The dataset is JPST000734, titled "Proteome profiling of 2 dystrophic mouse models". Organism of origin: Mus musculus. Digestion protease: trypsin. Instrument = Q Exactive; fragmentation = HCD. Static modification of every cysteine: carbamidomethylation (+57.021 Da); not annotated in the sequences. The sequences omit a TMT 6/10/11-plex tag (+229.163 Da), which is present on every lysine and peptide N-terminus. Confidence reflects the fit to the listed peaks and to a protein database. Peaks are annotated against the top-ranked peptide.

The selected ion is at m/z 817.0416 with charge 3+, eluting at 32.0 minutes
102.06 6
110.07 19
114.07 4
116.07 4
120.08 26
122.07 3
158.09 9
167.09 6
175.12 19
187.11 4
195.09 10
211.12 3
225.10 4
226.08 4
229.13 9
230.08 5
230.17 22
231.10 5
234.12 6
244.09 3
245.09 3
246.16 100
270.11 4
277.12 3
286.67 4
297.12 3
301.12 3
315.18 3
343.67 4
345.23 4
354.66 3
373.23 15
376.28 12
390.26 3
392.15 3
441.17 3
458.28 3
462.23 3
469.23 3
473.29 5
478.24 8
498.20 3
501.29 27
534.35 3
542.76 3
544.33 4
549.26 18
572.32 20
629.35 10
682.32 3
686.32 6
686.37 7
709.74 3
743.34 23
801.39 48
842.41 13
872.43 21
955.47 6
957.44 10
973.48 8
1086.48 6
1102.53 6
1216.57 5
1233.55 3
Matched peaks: 246.16 y2, 801.39 b6, 501.29 b2, 120.08 imm. F, 743.34 y7, 230.17 tag ion, 872.43 b7, 572.32 b3, 175.12 y1, 110.07 imm. H, 549.26 y5, 373.23 b1, 842.41 y8, 195.09 int GH, 629.35 b4, 957.44 y9, 158.09 y1-NH3, 229.13 y2-NH3, 973.48 b8, 686.37 b5, 1086.48 y10, 686.32 y6, 1102.53 b9, 102.06 imm. E, 167.09 int GH-CO, 955.47 b8-H2O, 473.29 a2, 1216.57 b10, 230.08 int GGD, 231.10 int TE, 226.08 int EN-H2O, 343.67 y6 2+, 544.33 a3, 225.10 int HS, 345.23 a1, 392.15 int FED, 462.23 y4, 301.12 int AGGD, 441.17 int HSTD, 277.12 int FE, 244.09 int EN, 1233.55 y11
Best hit: E[Methyl]QAGGDATENFEDVGHSTDAR
Reliability: 0.90
Competing matches: -
Formula: C97[13C]4H154N29[15N]O41 | Theoretical neutral mass: 2448.0992 Da | Share of listed intensity explained: 86% | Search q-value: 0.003 | Protein match: Cytochrome b5 (Cyb5a, P56395) | Location: 53-73